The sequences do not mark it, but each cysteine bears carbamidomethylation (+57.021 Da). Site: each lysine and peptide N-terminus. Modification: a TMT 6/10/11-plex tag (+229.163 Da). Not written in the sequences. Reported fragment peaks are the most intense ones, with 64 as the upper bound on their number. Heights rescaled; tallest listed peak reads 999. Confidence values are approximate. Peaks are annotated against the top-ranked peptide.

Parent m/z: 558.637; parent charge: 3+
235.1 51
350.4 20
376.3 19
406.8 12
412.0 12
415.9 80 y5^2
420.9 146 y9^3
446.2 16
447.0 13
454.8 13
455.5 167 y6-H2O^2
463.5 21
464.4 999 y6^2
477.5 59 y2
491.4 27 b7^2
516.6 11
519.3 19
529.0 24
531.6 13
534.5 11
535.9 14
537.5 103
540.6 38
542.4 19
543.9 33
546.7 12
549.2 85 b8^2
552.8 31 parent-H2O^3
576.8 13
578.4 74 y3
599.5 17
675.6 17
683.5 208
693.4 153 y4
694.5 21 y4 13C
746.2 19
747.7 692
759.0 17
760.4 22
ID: AIAM[Oxidation]DPHDTTK
Est. probability: 0.99
Modifications: oxidation on M4 | Monoisotopic mass: 1672.8860 Da | Explained intensity: 55% | Protein: NADH-cytochrome b5 reductase 1 (CBR1, P38626) | Order not shown by the fragments: A1-I2, A3-D5, T10-K11

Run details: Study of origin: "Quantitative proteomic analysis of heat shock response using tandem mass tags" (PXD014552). The sample was prepared from Saccharomyces cerevisiae. Sample details: run type: fraction series; method: TMT 2-plex, multinotch SPS-MS3, Orbitrap Fusion; fraction: fraction 17. MS2 resolution: low (0.5 m/z tolerance).